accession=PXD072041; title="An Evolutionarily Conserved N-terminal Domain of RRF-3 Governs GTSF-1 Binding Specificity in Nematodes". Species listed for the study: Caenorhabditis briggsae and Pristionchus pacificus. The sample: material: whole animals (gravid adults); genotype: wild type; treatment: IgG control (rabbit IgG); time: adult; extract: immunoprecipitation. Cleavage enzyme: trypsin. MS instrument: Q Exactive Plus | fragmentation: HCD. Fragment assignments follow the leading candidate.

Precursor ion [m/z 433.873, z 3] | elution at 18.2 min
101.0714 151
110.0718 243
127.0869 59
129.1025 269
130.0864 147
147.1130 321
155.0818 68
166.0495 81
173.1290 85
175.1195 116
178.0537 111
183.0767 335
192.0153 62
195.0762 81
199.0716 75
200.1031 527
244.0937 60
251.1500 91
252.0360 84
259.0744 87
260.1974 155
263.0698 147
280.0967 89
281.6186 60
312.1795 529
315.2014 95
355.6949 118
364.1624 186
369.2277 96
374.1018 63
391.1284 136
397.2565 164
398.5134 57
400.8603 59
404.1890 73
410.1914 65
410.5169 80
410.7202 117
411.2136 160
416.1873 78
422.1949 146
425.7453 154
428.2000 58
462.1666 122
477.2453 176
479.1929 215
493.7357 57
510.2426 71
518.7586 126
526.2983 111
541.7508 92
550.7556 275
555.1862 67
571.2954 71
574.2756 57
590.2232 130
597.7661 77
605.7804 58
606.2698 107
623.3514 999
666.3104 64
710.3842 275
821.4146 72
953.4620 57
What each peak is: imm(Q) at 101.07 | imm(H) at 110.07 | y1-H2O+ at 129.10 | y1-NH3+ at 130.09 | y1+ at 147.11 | b2-NH3+ at 183.08 | b2+ at 200.10 | DQ internal at 244.09 | HI internal at 251.15 | y2+ at 260.20 | M(+15.99)D internal at 263.07 | y5++ at 312.18 | y6++ at 355.69 | PEH internal at 364.16 | QM(+15.99)D internal at 391.13 | y3+ at 397.26 | y10+++ at 410.19 | y7-H2O++ at 410.72 | y7-NH3++ at 411.21 | parent-NH3+++ at 428.20 | b4+ at 462.17 | PEHI internal at 477.25 | y9-CH4SO++ at 518.76 | y4+ at 526.30 | y9-H2O++ at 541.75 | y9++ at 550.76 | b5+ at 590.22 | y10-H2O++ at 605.78 | y10-NH3++ at 606.27 | y5+ at 623.35 | y6+ at 710.38 | y7-NH3+ at 821.41 | y8+ at 953.46
What it could be: {"AQM(+15.99)DQSPEHIK": 0.99}
Formula: C53H86N16O20S
Calculated mass: 1298.5925 Da
Matched intensity: 71%
Bond coverage: 10 of 10
Measured neutral mass: 1298.597 Da
Order not fixed by the main ion series: none